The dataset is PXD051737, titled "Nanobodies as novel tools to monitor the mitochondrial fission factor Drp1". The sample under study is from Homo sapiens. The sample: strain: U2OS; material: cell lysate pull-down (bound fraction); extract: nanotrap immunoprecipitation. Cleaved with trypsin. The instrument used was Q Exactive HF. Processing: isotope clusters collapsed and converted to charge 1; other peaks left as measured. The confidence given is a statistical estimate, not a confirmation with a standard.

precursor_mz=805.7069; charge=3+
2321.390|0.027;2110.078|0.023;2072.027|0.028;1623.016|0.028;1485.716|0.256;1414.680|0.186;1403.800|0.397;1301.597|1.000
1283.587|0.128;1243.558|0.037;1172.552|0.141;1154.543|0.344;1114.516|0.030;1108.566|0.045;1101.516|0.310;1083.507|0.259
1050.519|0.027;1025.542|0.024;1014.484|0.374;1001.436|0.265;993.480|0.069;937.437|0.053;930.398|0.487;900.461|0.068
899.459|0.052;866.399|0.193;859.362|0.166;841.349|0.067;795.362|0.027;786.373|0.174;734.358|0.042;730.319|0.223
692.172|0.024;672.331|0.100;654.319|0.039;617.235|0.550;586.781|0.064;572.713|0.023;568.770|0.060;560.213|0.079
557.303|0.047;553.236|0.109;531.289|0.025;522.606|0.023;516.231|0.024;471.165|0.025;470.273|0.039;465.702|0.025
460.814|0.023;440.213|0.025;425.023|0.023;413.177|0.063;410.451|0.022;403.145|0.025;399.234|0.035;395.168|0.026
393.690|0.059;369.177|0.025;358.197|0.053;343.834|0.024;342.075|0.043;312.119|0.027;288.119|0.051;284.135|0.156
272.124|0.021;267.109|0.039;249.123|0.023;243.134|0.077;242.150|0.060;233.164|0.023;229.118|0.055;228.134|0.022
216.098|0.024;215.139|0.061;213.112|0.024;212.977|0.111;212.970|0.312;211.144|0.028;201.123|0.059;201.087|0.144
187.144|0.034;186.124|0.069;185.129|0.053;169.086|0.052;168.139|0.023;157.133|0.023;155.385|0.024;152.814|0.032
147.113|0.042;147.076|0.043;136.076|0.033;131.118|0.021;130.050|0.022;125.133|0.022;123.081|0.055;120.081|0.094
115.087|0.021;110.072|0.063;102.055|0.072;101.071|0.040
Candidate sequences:
1) RLEASDGGLDSAELAAELGM[+15.9949]EHQ (confidence 0.99)
Modified residues: oxidation on M20
Formula: C98H159N29O40S
Calculated monoisotopic mass: 2414.1020 Da
Bond coverage: 19 of 22
From protein: Phenylalanine--tRNA ligase alpha subunit (FARSA, Q9Y285)
Protein's organism: Homo sapiens
Measured neutral mass: 2414.099 Da
Residues whose order the peaks leave open: R1-E3
Labelled peaks:
Q immonium: 101.071
E immonium: 102.055
H immonium: 110.072
y1-NH3: 130.050
y1: 147.076
internal LA-CO: 157.133
internal LA: 185.129
internal EA: 201.087
internal LD-CO: 201.123
internal LE-CO: 215.139
internal GGL: 228.134
internal LD: 229.118
internal LE: 243.134
y2-NH3: 267.109
internal AAE: 272.124
y2: 284.135
internal EAS: 288.119
b8^2+: 393.690
y3-H2O: 395.168
b3: 399.234
internal EASD: 403.145
y3: 413.177
y8^2+: 465.702
b4: 470.273
internal GM[+15.9949]EH: 471.165
y5-CH4SO: 553.236
b5: 557.303
y4: 560.213
b12^2+: 586.781
y5: 617.235
b6-H2O: 654.319
b6: 672.331
y6: 730.319
b15-H2O^2+: 734.358
b8: 786.373
y7-CH4SO: 795.362
y7-H2O: 841.349
y7: 859.362
y8-CH4SO: 866.399
b9: 899.459
y8: 930.398
y9-CH4SO: 937.437
y9: 1001.436
b10: 1014.484
y10-CH4SO: 1050.519
b11-H2O: 1083.507
b11: 1101.516
y10: 1114.516
b12-H2O: 1154.543
b12: 1172.552
y11: 1243.558
b13-H2O: 1283.587
b13: 1301.597
b14: 1414.680
b15: 1485.716